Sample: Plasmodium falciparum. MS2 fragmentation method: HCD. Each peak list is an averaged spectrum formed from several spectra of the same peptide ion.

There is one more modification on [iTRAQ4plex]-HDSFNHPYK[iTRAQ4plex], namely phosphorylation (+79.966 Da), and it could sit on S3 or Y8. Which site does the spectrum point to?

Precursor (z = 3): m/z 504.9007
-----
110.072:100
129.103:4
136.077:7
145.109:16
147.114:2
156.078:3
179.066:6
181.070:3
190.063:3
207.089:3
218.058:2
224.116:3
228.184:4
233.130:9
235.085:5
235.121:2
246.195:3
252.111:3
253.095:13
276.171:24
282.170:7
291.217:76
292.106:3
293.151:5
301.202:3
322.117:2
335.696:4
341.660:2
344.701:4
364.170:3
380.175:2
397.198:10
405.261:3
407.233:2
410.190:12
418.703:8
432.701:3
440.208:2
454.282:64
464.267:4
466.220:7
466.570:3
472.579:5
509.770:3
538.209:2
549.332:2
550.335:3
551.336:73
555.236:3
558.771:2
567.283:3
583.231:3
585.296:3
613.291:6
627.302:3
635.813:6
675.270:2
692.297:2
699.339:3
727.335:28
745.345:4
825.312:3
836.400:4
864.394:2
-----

site: S3 | peptide: [iTRAQ4plex]-HDS[Phospho]FNHPYK[iTRAQ4plex]. What is seen for y3^2+ at 276.171, y2 at 454.282 and y3 at 551.336 fits S3 and does not fit Y8.

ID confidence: very strong
Explained peaks: 110.072 -> imm. H, 136.077 -> imm. Y, 145.109 -> cleaved tag, 224.116 -> NH-28 internal, 235.121 -> HP internal, 252.111 -> NH internal, 276.171 -> y3^2+, 282.170 -> b1, 291.217 -> y1, 344.701 -> y4^2+, 364.170 -> b5-98^2+, 397.198 -> b2, 432.701 -> b6-98^2+, 454.282 -> y2, 466.220 -> b3-98, 509.770 -> y7-98^2+, 551.336 -> y3, 567.283 -> y8-98^2+, 613.291 -> b4-98, 727.335 -> b5-98, 825.312 -> b5, 864.394 -> b6-98